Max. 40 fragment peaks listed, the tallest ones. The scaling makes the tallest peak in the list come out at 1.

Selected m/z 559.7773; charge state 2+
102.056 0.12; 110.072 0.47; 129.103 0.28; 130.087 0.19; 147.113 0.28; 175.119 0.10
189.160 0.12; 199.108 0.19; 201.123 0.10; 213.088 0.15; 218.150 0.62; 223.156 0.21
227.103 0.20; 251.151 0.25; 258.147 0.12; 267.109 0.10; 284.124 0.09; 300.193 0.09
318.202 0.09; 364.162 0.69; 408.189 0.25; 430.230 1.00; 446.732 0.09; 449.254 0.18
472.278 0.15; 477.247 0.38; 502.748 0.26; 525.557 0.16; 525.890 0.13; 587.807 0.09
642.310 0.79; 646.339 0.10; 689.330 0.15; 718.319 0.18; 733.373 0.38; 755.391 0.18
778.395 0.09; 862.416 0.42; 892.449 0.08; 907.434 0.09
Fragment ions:
y1 +K	147.11
y2 +A	218.15
y4 +PD	430.23
y6 +PD	642.31
y7 +I	755.39
y8 +H	892.45
y8++	446.73
b2 +PE	227.10
b3 +H	364.16
b4 +I	477.25
b6 +PD	689.33
y1-H2O	129.10
y1-NH3	130.09
y2-NH3	201.12
a2	199.11
a4	449.25
int(PD)	213.09
int(HI-CO)	223.16
int(HI)	251.15
int(EH)	267.11
int(PDA)	284.12
imm. E	102.06
imm. H	110.07
Candidates:
#1 PEHIPDPDAK (prob. 99%)
Chemical formula: C49H75N13O17 | Calculated monoisotopic mass: 1117.5404 Da | Bonds covered: 6 of 9 | Observed mass: 1117.540 Da

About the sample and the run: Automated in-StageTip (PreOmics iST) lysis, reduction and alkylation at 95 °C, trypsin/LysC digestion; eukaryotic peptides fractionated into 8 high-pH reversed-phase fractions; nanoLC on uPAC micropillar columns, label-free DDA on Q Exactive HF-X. Conditions of this sample: organism: Gallus gallus; fraction: high-pH fraction 7. Digestion of the proteins employed trypsin. Fragmented using HCD.